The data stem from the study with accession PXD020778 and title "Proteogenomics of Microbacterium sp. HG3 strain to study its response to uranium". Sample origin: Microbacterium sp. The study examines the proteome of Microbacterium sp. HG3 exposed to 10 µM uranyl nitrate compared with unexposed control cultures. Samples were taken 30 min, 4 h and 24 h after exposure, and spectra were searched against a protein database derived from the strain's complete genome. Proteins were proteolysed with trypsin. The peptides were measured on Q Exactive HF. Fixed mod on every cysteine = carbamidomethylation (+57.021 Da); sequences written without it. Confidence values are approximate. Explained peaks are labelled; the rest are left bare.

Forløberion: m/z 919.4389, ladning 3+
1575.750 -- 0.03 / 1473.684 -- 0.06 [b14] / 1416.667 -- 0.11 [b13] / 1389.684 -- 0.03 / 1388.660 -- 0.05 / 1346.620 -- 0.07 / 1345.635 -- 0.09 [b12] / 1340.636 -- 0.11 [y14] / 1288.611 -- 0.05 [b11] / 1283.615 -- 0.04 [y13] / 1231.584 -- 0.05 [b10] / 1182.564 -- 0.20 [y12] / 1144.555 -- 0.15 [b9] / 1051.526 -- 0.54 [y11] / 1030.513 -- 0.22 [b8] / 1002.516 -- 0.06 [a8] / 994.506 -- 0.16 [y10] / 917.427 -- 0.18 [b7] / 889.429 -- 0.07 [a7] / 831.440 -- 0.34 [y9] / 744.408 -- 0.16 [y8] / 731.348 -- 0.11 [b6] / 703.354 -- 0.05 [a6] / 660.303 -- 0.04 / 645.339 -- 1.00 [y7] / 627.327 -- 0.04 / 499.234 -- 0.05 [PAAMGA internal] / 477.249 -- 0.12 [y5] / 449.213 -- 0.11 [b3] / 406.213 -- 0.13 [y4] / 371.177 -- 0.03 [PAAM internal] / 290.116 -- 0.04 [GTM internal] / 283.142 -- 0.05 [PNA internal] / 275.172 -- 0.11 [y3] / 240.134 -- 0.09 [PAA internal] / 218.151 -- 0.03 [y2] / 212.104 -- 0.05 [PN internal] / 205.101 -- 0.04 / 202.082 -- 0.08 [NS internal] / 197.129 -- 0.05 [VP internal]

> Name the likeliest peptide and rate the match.
YERPNAWLNSGGAGTMGYSVPAAMGAK
ID confidence: 0.99
Other contenders: none in contention

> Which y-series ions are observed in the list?
y2, y3, y4, y5, y7, y8, y9, y10, y11, y12, y13 and y14.

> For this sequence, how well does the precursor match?
Calc. m/z 919.4355, error +3.7 ppm.

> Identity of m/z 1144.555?
m/z 1144.555 is assigned as b9, that is, the first 9 residues (YERPNAWLN), charge 1+.

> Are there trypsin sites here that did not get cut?
Count: 0.